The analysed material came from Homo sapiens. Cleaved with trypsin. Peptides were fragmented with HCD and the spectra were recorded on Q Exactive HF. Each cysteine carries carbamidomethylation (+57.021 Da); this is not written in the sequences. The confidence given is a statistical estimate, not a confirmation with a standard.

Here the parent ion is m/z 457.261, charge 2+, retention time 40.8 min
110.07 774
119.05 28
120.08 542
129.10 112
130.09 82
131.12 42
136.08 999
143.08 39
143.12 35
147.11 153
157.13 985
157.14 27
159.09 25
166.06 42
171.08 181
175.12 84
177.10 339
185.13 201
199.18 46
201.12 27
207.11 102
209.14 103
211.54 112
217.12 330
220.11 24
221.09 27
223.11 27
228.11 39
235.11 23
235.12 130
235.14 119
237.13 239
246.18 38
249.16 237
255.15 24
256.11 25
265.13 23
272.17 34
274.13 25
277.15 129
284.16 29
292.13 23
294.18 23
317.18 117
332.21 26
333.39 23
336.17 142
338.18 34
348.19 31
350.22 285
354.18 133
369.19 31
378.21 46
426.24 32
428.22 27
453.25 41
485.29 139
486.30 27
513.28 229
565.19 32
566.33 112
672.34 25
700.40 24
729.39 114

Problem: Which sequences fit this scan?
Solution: {"ALYIVHPT": "98%"}

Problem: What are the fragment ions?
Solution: 110.07 imm H; 136.08 imm Y; 157.13 a2+; 185.13 b2+; 209.14 int(VH-CO); 217.12 y2+; 235.12 int(HP); 237.13 int(VH); 249.16 int(LY-CO); 277.15 int(LY); 336.17 y3-H2O+; 348.19 b3+; 350.22 int(IVH); 354.18 y3+; 453.25 y4+; 513.28 int(YIVH); 566.33 y5+; 729.39 y6+

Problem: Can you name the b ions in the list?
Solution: b2 and b3.

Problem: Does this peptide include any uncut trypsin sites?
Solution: No missed cleavages.

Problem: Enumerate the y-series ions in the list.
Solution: y2, y3, y4, y5 and y6.